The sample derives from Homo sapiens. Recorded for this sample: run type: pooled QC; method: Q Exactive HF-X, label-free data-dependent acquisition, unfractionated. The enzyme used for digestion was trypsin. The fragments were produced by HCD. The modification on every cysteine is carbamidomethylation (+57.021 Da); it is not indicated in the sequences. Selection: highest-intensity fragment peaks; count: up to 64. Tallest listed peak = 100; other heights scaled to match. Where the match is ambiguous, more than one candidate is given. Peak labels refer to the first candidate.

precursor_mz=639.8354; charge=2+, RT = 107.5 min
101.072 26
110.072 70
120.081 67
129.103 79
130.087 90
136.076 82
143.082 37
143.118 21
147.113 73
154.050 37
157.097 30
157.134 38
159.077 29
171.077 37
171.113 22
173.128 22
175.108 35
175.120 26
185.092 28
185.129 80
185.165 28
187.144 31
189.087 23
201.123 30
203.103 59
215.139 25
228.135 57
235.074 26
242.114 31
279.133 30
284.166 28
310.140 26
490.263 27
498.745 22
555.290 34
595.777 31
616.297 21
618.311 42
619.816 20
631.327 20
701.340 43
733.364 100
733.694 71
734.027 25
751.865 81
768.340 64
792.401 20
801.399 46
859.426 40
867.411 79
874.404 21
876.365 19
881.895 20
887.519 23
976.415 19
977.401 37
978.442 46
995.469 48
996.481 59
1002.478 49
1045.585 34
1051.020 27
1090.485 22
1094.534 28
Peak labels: 147.113 (y1), 768.340 (y6), 867.411 (y7), 995.469 (y8), 1094.534 (y9), 185.129 (b2), 129.103 (y1-18), 130.087 (y1-17), 978.442 (y8-17), 157.134 (a2), 101.072 (imm(Q)), 120.081 (imm(F))
Peptide candidates:
1) LAVQVSEEFEK (firm, 99%)
Chemical formula: C57H91N13O20 | Error: +4.6 ppm | Cleavages seen: 5 of 10 | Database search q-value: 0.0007 | Protein: Titin (TTN, Q8WZ42) | Location: 1030-1040 | Species: Homo sapiens | Residues the ladder does not order: L1-A2, S6-E10